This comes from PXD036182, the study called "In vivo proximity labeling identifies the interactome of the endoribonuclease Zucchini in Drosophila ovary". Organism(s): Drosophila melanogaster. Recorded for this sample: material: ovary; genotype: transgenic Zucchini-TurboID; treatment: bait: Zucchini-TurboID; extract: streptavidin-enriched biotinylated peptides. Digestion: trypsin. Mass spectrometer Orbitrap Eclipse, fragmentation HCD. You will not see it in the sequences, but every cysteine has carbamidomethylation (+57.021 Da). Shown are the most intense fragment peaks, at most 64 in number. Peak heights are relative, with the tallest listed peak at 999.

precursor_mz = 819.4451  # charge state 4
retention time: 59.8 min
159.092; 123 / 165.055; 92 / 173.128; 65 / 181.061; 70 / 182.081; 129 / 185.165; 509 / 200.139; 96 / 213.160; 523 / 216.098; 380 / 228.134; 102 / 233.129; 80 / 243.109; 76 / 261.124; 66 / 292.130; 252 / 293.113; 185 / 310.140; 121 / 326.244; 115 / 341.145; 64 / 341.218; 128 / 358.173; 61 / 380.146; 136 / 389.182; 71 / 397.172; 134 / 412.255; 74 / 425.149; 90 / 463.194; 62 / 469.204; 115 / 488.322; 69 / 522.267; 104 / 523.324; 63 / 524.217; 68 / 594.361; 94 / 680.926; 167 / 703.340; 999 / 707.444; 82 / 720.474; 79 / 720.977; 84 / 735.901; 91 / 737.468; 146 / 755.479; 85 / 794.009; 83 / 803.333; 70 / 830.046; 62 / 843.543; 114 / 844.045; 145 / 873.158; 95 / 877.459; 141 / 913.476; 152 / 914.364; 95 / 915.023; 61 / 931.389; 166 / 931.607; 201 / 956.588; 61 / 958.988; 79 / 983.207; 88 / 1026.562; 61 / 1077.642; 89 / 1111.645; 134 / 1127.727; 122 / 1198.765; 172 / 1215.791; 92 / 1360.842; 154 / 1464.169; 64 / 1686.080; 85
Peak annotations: y1 (182.08); a2 (185.17); b2 (213.16); y2-H2O (292.13); y2-NH3 (293.11); y2 (310.14); b3 (326.24); internal PEN (341.15); y3-NH3 (380.15); y3 (397.17); internal NQYG (463.19); internal PENQ (469.20); internal KLFV (488.32); b14(2+) (720.47); b14(2+) isotope (720.98); b15(2+) (794.01); b16(2+) (843.54); b16(2+) isotope (844.05); b9 (931.61); b18(2+) (956.59); b20(2+) (1077.64); b11 (1127.73); b12 (1198.77); b16 (1686.08)
Proposed peptides:
1) VILPIRPAAPVAKLFVPENQYGNQYVSQY (fairly high)
Formula: C154H236N38O41 | Theoretical neutral mass: 3273.7550 Da | Matched intensity: 42% | Backbone bonds with an ion: 13 of 28 | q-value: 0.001 | Peptide ends: one end was not made by the enzyme